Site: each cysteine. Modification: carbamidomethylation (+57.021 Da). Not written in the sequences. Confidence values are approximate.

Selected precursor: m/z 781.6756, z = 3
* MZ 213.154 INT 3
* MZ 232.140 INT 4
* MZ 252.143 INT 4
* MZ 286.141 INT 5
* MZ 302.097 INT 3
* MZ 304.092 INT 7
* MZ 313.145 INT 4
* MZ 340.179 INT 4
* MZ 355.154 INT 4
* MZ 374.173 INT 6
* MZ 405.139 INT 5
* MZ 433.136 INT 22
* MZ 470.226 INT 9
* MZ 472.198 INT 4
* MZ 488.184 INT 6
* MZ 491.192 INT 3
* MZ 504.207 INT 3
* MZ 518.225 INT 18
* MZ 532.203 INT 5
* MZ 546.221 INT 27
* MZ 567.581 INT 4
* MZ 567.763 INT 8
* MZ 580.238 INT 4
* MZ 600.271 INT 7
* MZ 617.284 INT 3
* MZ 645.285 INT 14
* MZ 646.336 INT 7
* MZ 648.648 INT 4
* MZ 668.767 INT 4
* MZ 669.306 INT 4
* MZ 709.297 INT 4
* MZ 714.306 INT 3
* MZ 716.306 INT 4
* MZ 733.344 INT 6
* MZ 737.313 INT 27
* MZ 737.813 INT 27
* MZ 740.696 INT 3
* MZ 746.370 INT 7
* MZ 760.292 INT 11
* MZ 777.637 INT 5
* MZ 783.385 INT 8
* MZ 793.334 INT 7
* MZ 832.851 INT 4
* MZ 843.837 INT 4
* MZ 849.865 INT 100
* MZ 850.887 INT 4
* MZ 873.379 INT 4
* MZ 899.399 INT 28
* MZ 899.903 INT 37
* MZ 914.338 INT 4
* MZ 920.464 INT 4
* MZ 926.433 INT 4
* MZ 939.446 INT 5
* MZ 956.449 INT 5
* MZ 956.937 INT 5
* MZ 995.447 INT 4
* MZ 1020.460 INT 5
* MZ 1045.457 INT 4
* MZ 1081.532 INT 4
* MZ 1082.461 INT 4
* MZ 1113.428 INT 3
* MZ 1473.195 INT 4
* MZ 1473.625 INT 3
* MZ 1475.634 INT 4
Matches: {"DGMELVPQPEDSTAICQCHR": 0.90}
Modified residues: only the fixed ones | Mass error: -1.7 ppm | Explained intensity: 63% | Cleavages seen: 9 of 19 | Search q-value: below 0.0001 | From protein: Protein O-glucosyltransferase 3 (POGLUT3, Q7Z4H8) | Location: 480-499 | Organism: Homo sapiens | Neutral mass: 2342.005 Da
Explained peaks:
  600.271 y4
  760.292 y5
  873.379 y6
  1045.457 y8
  1473.625 y12
  737.313 y12(2+)
  849.865 y14(2+)
  899.399 y15(2+)
  1020.460 y17(2+)
  304.092 b3
  433.136 b4
  546.221 b5
  645.285 b6
  405.139 a4
  518.225 a5
  374.173 int MEL
  737.813 y12(2+) iso1
  899.903 y15(2+) iso1

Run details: Source organism: Homo sapiens. The sample: material: esophagogastric junction tissue. Protease for the digest: trypsin. The experiment used autoflex as its mass spectrometer.